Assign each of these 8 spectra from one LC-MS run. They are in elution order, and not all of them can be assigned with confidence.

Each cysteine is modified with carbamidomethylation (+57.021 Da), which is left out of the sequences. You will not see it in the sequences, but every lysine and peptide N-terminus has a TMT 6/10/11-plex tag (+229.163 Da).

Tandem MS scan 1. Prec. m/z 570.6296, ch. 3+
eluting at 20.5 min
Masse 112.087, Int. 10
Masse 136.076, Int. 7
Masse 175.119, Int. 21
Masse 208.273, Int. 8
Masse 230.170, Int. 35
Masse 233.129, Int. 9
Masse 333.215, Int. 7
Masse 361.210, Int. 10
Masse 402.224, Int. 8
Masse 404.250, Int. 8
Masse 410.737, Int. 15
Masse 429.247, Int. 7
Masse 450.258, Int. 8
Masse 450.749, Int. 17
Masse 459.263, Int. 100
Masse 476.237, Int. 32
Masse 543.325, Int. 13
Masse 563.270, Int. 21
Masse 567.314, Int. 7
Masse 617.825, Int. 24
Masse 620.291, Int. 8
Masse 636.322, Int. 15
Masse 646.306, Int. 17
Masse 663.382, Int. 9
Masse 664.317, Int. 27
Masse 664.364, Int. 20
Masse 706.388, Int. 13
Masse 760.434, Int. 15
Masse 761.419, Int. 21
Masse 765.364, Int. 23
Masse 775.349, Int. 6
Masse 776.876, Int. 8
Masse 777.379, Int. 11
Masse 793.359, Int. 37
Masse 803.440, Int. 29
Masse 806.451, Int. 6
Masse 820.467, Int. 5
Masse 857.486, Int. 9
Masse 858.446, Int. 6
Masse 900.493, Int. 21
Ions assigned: imm(R-NH3) at 112.087 | y1 at 175.119 | intact tag at 230.170 | a1 at 333.215 | b1 at 361.210 | y6^2 at 402.224 | y7^2 at 450.749 | b3 at 563.270 | a4 at 636.322 | b4-H2O at 646.306 | b4 at 664.317 | y6 at 803.440 | y7 at 900.493
Shortlist:
#1 MSDTGSPGMQRRR at M+2 | very high
Protein: Kinesin-like protein KIF1B (KIF1B, O60333)
Position in protein: 1449-1461
Organism: Homo sapiens

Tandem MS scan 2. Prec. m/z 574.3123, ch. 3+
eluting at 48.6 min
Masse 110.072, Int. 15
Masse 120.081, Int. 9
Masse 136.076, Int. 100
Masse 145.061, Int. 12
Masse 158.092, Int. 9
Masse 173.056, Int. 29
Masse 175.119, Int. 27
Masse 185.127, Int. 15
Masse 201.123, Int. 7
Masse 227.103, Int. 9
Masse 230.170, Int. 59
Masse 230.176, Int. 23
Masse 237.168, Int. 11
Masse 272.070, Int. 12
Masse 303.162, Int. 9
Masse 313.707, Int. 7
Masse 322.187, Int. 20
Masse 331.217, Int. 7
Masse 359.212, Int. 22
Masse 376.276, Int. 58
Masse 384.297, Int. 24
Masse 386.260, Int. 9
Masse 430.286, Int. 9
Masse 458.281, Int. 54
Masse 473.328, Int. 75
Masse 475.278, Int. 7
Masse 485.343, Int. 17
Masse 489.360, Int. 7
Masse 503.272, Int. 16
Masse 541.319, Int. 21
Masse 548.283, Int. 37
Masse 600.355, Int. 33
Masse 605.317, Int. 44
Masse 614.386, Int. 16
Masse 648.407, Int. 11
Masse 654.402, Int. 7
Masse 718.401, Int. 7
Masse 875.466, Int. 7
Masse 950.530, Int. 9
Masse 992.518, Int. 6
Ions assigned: intact tag at 230.170 | y2^2 at 237.168 | a1 at 331.217 | b1 at 359.212 | y1 at 376.276 | a2 at 430.286 | b2 at 458.281 | y2 at 473.328 | b3-CH4SO at 541.319 | b3 at 605.317 | b4-CH4SO at 654.402 | b4 at 718.401 | y6 at 875.466
Shortlist:
#1 EVM(ox)LQN(deam)GETPK | high
Protein: Chromodomain-helicase-DNA-binding protein 4 (CHD4, Q14839)
Position in protein: 1671-1681
Organism: Homo sapiens

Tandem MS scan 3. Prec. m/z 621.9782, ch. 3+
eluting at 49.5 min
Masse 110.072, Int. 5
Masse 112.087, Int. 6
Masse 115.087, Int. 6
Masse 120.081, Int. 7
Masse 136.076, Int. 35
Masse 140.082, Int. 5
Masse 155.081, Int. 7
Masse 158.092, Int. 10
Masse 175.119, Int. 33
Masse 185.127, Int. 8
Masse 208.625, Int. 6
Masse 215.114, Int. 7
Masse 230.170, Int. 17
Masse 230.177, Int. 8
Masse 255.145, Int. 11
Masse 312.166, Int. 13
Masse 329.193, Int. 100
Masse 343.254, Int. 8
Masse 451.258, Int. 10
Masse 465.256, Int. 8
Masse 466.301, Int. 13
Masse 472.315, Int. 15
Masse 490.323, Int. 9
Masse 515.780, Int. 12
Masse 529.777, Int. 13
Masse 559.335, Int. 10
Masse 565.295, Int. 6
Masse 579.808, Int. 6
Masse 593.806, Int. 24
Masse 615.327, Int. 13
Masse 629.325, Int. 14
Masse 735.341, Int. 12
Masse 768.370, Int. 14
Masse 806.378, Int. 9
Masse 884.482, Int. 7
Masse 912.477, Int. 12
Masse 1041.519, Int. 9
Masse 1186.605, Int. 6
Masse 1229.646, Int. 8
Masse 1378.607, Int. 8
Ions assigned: imm(R-NH3) at 112.087 | imm(F) at 120.081 | imm(Y) at 136.076 | int GP at 155.081 | y1-NH3 at 158.092 | y1 at 175.119 | intact tag at 230.170 | y2-NH3 at 255.145 | y3-NH3 at 312.166 | y3 at 329.193 | b1 at 343.254 | b6^2 at 465.256 | b2-H2O at 472.315 | b2 at 490.323 | b7^2 at 529.777 | b8^2 at 565.295 | b9^2 at 593.806 | b10^2 at 629.325 | y7 at 735.341 | b12^2 at 768.370 | y8 at 806.378 | b6-NH3 at 912.477 | b7-NH3 at 1041.519 | b9 at 1186.605
Shortlist:
#1 IFRD(-h2o)GEEAGAYDGPR | moderate
#2 IFRDGE(-h2o)EAGAYDGPR | very low
The fragments leave the site open.
Protein: Protein disulfide-isomerase A3 (PDIA3, P30101)
Position in protein: 105-119
Organism: Homo sapiens

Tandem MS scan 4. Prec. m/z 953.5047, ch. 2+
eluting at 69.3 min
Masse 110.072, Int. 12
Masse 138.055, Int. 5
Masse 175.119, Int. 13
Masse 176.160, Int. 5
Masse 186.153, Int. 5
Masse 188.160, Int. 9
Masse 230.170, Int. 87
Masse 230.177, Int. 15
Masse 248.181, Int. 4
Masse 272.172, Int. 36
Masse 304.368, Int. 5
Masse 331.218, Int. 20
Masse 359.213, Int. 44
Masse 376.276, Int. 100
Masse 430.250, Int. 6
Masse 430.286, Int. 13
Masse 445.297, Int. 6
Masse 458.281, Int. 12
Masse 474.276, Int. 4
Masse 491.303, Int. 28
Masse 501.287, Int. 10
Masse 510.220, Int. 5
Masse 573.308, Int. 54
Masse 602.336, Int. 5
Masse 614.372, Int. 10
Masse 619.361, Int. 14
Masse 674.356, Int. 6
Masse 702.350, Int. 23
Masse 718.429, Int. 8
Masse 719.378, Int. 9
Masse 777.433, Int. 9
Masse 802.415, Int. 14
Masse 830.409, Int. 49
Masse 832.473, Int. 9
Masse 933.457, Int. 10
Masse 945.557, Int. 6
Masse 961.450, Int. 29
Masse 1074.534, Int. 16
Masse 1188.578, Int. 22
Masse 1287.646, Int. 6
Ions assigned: intact tag at 230.170 | a1 at 331.218 | b1 at 359.213 | y1 at 376.276 | a2 at 430.286 | b2 at 458.281 | y2-NH3 at 474.276 | y2 at 491.303 | b3 at 573.308 | y3-NH3 at 602.336 | y3 at 619.361 | a4 at 674.356 | b4 at 702.350 | y4 at 718.429 | a5 at 802.415 | b5 at 830.409 | y5 at 832.473 | a6 at 933.457 | y6 at 945.557 | b6 at 961.450 | b7 at 1074.534 | b8 at 1188.578 | b9 at 1287.646
Shortlist:
#1 EVDEQMLNVQN(deam)K | very high

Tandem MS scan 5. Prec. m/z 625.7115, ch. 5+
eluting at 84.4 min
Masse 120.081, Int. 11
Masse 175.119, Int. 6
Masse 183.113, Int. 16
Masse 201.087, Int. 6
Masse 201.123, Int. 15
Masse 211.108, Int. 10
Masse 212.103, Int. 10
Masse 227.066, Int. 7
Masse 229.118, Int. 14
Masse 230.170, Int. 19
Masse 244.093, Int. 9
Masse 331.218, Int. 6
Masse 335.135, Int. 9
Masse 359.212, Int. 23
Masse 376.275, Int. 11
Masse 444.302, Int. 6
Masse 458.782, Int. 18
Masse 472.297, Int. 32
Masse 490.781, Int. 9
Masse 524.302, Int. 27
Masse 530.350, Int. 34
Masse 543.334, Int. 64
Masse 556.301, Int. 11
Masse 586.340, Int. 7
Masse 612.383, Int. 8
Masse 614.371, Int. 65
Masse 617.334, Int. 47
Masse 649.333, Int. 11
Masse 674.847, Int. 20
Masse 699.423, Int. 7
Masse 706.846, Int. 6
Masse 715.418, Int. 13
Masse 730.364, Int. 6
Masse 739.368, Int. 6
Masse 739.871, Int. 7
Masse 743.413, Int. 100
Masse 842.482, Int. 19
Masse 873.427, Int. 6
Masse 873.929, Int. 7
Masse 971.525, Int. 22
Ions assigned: imm(F) at 120.081 | int AE at 201.087 | int EV-CO at 201.123 | int EV-H2O at 211.108 | int PN at 212.103 | int EV at 229.118 | intact tag at 230.170 | int QD at 244.093 | a1 at 331.218 | b1 at 359.212 | y1 at 376.275 | a2 at 444.302 | y6-CH4SO^2 at 458.782 | b2 at 472.297 | y6^2 at 490.781 | y7-CH4SO^2 at 524.302 | y3 at 530.350 | b3 at 543.334 | y7^2 at 556.301 | b4 at 614.371 | y9-CH4SO^2 at 617.334 | y9^2 at 649.333 | y10-CH4SO^2 at 674.847 | y10^2 at 706.846 | a5 at 715.418 | b5 at 743.413 | b6 at 842.482 | b7 at 971.525
Shortlist:
#1 ELAAEVEVQDGPNEDGEMFM(ox)RPGK at M+2 | high
#2 ELAAEVEVQDGPNEDGEM(ox)FMRPGK at M+2 | very low
The fragments leave the site open.
Protein: Cytochrome c1, heme protein, mitochondrial (CYC1, P08574)
Position in protein: 147-170
Organism: Homo sapiens

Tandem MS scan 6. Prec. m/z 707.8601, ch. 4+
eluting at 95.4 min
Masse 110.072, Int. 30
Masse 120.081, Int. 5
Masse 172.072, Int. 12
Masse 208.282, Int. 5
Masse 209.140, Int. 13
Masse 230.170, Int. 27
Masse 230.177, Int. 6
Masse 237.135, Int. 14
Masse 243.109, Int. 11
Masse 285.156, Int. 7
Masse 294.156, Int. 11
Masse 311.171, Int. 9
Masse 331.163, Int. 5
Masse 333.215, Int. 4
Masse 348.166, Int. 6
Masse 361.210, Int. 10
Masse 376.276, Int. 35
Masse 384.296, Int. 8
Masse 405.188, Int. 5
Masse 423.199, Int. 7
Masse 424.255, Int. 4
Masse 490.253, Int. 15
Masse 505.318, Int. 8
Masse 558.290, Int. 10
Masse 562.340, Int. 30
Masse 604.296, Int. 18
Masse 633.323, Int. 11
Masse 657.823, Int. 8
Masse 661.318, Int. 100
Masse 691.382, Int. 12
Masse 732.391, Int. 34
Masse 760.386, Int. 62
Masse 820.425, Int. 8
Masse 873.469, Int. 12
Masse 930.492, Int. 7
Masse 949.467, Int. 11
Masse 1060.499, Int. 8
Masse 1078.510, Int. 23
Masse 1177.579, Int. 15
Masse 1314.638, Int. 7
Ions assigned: imm(H) at 110.072 | int NG at 172.072 | int VH-CO at 209.140 | intact tag at 230.170 | int VH at 237.135 | int GNA at 243.109 | int LGN at 285.156 | int GVH at 294.156 | a1 at 333.215 | b1 at 361.210 | y1 at 376.276 | int EGVH at 423.199 | b2 at 490.253 | y2 at 505.318 | y3 at 562.340 | b3 at 604.296 | a4 at 633.323 | y9^2 at 657.823 | b4 at 661.318 | y4 at 691.382 | a5 at 732.391 | b5 at 760.386 | y5 at 820.425 | b6 at 873.469 | b7 at 930.492 | y6 at 949.467 | y7-H2O at 1060.499 | y7 at 1078.510 | y8 at 1177.579 | y9 at 1314.638
Shortlist:
#1 MENGVLGNALEGVHVEEEEGEK at M+1 | very high
Protein: Nuclear autoantigenic sperm protein (NASP, P49321)
Position in protein: 101-122
Organism: Homo sapiens

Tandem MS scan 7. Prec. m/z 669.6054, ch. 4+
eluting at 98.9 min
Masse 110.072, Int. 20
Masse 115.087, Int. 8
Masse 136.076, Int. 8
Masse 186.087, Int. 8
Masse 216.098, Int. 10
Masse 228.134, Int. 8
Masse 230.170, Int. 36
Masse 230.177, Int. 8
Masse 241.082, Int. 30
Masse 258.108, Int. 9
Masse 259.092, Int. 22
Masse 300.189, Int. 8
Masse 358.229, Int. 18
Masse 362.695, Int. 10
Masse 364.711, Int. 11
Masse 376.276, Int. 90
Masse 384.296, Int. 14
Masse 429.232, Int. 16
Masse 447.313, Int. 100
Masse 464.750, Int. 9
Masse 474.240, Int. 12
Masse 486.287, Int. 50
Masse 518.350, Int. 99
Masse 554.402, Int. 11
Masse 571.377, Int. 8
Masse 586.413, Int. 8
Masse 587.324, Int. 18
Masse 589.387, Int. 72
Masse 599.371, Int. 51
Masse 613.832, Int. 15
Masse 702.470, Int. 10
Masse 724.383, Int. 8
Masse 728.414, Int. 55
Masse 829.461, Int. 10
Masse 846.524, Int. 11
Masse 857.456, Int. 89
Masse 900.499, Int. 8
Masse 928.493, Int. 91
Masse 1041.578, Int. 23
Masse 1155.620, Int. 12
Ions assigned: int NA at 186.087 | int SQ at 216.098 | int LN at 228.134 | intact tag at 230.170 | int EE-H2O at 241.082 | int QE at 258.108 | int EE at 259.092 | b1 at 358.229 | y1 at 376.276 | y2 at 447.313 | b2 at 486.287 | y3 at 518.350 | a3 at 571.377 | y4 at 589.387 | b3 at 599.371 | y5 at 702.470 | b4 at 728.414 | a5 at 829.461 | y7 at 846.524 | b5 at 857.456 | a6 at 900.499 | b6 at 928.493 | b7 at 1041.578 | b8 at 1155.620
Shortlist:
#1 QQLEEALNASQEEEGSLAAAK at M+1 | very high
Protein: Cingulin (CGN, Q9P2M7)
Position in protein: 775-795
Organism: Homo sapiens

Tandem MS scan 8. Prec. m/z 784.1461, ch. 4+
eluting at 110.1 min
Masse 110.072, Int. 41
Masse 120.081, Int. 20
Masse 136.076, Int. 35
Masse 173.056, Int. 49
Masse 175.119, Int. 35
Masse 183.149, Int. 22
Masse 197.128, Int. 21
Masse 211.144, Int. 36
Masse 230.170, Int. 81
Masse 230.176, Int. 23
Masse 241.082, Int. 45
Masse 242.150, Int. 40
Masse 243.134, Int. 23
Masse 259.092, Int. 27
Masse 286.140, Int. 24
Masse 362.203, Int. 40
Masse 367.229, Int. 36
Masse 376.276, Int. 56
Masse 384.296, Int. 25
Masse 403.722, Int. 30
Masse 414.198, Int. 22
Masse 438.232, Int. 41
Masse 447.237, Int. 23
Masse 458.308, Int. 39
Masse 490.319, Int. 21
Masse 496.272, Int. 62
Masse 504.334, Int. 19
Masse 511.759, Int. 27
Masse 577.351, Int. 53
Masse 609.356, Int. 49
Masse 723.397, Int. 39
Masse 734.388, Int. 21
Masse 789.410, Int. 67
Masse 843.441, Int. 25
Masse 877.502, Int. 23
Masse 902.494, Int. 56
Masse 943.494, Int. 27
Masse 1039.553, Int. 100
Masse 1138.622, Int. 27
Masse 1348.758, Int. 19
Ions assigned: imm(H) at 110.072 | y1 at 175.119 | int PL-CO at 183.149 | int PL at 211.144 | intact tag at 230.170 | int EE-H2O at 241.082 | int EL at 243.134 | int EE at 259.092 | b4^2 at 362.203 | b1 at 367.229 | b5-H2O^2 at 403.722 | b6-H2O^2 at 447.237 | y4 at 458.308 | b2 at 496.272 | b7-H2O^2 at 511.759 | b3 at 609.356 | b4 at 723.397 | y7 at 789.410 | y8 at 902.494 | y9 at 1039.553 | y10 at 1138.622 | y12 at 1348.758
Shortlist:
#1 HELNTSEIEEEEDPLVHLSEDVIAR at M+1 | high
Protein: E3 ubiquitin-protein ligase UBR2 (UBR2, Q8IWV8)
Position in protein: 166-190
Organism: Homo sapiens

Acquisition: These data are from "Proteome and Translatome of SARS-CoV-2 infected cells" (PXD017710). The analysed material came from Homo sapiens. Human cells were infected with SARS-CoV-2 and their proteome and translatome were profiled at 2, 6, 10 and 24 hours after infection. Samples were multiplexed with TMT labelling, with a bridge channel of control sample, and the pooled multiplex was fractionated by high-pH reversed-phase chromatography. Recorded for this sample: run type: fraction series; material: cells; fraction: 2. Digestion of the proteins employed trypsin. Tandem mass spectra were obtained on Q Exactive HF by means of HCD fragmentation.